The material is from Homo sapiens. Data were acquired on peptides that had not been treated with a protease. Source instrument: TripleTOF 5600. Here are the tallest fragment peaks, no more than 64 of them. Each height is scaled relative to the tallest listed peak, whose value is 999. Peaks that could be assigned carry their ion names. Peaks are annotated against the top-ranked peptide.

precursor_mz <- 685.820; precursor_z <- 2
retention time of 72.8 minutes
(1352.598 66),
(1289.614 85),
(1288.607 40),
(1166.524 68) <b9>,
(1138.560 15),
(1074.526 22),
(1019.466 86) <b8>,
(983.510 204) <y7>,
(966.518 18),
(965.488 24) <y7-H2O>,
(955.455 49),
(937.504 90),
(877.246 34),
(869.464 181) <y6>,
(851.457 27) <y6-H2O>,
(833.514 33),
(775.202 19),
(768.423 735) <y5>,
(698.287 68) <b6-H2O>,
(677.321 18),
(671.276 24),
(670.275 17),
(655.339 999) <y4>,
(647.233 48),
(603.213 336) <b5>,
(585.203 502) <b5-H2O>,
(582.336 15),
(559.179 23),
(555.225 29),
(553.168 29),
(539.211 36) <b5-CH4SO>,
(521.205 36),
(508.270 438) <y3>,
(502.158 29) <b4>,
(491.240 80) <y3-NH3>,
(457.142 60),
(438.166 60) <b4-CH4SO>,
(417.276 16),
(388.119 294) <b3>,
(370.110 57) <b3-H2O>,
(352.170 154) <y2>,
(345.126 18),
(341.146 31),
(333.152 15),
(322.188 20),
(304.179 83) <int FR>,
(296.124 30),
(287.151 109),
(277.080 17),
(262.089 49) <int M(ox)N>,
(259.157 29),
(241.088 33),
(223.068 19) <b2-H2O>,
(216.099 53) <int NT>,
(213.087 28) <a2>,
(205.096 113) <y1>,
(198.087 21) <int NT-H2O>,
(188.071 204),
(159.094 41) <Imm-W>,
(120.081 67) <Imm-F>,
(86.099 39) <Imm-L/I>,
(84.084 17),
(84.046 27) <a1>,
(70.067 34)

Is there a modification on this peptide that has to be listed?
Yes. What should be reported: cyclisation to pyroglutamate on the N-terminus and oxidation on M3.

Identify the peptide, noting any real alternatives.
(pyro)-QEM(ox)NTLFRFW (99%)